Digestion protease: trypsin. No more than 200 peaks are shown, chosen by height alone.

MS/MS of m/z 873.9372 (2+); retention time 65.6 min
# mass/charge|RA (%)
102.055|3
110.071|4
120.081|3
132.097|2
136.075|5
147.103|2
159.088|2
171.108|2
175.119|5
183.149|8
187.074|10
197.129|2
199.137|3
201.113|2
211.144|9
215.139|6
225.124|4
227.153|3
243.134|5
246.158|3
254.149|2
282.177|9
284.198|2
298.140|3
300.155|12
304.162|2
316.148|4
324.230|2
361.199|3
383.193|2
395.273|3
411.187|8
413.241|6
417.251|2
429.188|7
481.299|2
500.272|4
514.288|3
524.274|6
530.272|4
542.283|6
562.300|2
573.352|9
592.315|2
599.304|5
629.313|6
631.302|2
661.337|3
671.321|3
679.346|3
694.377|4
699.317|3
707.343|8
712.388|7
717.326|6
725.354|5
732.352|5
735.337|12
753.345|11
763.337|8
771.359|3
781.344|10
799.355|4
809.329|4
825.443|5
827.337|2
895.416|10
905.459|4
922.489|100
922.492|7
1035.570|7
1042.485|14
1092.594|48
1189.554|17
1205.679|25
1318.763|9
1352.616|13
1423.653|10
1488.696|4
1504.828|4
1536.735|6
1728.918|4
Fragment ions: 102.055: E immonium, 120.081: F immonium, 136.075: Y immonium, 175.119: y1, 183.149: a2, 211.144: b2, 304.162: y2, 324.230: b3, 631.302: y5, 732.352: y6, 895.416: y7, 1042.485: y8, 1189.554: y9, 1352.616: y10, 1423.653: y11, 1536.735: y12
ID: IPLAYFFYTTPEER (confidence 99%)
Modifications: none | Chemical formula: C85H119N17O23 | Matched intensity: 19% | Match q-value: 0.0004 | Measured neutral mass: 1745.860 Da | Order not fixed by the main ion series: I1-P2, T10-E12